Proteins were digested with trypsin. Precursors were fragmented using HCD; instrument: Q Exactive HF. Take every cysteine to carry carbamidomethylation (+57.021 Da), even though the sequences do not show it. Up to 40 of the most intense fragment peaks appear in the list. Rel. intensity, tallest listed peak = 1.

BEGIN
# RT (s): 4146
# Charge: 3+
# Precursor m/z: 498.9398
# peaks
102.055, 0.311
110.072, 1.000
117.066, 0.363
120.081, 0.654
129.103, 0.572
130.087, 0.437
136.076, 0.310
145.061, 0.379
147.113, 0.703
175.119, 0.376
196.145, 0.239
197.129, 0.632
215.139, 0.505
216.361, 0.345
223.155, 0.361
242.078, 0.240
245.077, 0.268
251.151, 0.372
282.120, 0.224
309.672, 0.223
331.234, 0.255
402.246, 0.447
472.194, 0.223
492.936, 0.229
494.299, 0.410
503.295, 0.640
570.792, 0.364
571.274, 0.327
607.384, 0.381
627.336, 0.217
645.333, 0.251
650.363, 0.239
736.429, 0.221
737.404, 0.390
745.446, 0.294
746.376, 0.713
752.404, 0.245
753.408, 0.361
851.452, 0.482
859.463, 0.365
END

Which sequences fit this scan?
QLLSGHLTQDQVR [99%]

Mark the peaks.
110.07: Imm-H | 175.12: y1 | 282.12: internal-SGH | 309.67: b6-H2O²⁺ | 402.25: y3 | 492.94: prec-H2O³⁺ | 570.79: y10²⁺ | 627.34: y11²⁺ | 645.33: y5 | 746.38: y6 | 859.46: y7
Probable co-eluting peptide: GSDELYAIK [z=2] - 145.06: b2 | 147.11: y1 | 331.23: y3 | 494.30: y4 | 607.38: y5 | 736.43: y6 | 851.45: y7